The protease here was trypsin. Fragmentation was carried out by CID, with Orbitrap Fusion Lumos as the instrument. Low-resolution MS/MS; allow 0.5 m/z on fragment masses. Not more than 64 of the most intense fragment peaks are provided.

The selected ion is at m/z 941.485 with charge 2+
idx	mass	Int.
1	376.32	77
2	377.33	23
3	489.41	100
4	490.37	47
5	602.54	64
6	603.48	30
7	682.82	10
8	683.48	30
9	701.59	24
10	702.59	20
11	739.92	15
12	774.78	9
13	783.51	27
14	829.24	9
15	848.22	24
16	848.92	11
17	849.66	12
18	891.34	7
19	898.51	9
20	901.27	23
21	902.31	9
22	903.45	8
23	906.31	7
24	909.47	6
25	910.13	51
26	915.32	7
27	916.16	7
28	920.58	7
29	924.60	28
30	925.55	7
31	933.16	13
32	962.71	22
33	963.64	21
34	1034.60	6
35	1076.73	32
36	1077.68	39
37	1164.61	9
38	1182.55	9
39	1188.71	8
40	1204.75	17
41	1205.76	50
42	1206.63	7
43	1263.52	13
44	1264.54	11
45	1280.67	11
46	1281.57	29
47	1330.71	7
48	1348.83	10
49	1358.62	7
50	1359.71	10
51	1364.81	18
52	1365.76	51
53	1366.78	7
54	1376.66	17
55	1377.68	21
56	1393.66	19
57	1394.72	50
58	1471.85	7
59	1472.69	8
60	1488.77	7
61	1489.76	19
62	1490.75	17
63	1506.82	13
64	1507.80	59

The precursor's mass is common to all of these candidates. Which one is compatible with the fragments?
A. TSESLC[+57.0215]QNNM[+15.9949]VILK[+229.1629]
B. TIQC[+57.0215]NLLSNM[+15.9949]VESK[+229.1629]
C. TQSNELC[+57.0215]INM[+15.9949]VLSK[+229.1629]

A

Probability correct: 0.99
Interpreted peaks:
m/z 376.32: y1
m/z 489.41: y2
m/z 602.54: y3
m/z 701.59: y4
m/z 962.71: y6
m/z 1076.73: y7
m/z 1204.75: y8
m/z 1364.81: y9
m/z 920.58: b8
m/z 1034.60: b9
m/z 1280.67: b11
m/z 1393.66: b12
m/z 1506.82: b13
m/z 1263.52: b11-NH3
m/z 1376.66: b12-NH3
m/z 1488.77: b13-H2O
m/z 1489.76: b13-NH3
m/z 377.33: y1 13C
m/z 603.48: y3 13C
m/z 1264.54: b11-NH3 13C
m/z 1490.75: b13-NH3 13C